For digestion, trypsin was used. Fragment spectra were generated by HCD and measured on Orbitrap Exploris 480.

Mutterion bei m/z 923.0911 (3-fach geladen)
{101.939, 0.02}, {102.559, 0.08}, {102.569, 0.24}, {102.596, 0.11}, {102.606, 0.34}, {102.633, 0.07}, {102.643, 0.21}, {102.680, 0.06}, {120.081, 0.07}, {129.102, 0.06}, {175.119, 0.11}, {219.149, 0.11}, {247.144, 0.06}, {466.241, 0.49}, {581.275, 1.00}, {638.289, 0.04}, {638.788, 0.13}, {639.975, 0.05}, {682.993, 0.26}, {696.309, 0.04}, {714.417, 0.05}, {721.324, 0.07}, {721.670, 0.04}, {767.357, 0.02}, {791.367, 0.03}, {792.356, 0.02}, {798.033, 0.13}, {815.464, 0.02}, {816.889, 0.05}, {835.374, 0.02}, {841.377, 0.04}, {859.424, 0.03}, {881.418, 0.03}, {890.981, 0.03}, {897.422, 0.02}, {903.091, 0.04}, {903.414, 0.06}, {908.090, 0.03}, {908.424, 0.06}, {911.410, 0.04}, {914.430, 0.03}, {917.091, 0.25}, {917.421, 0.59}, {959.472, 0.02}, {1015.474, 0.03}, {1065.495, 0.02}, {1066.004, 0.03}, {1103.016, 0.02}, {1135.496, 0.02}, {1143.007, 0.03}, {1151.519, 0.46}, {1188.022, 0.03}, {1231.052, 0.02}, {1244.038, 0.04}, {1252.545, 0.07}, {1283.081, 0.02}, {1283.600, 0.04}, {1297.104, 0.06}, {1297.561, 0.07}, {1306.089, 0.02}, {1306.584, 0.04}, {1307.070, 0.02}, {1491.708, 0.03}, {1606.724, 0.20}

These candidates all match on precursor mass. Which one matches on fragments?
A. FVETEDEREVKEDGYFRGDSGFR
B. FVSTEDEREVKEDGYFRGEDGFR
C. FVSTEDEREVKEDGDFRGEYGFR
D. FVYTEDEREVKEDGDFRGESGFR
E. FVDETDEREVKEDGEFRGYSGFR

Answer: A, FVETEDEREVKEDGYFRGDSGFR. Ion matches (b and y): 15 for A, 2 for B, 2 for C, 4 for D and 4 for E.

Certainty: 99%
Ion assignments:
| m/z | ion |
|---|---|
| 175.119 | y1 |
| 466.241 | y4 |
| 581.275 | y5 |
| 638.289 | y6 |
| 638.788 | y11++ |
| 767.357 | y13++ |
| 816.889 | y14++ |
| 881.418 | y15++ |
| 959.472 | y16++ |
| 798.033 | y20+++ |
| 247.144 | b2 |
| 1135.496 | b9 |
| 1491.708 | b12 |
| 1606.724 | b13 |
| 1065.495 | b17++ |
| 1151.519 | b19++ |
| 1015.474 | y17-NH3++ |
| 1188.022 | y20-NH3++ |
| 1252.545 | y21-NH3++ |
| 1143.007 | b19-NH3++ |
| 219.149 | a2 |
| 917.091 | prec-H2O+++ |
| 917.421 | prec-NH3+++ |
| 120.081 | Imm-F |
| 1066.004 | b17++ isotope |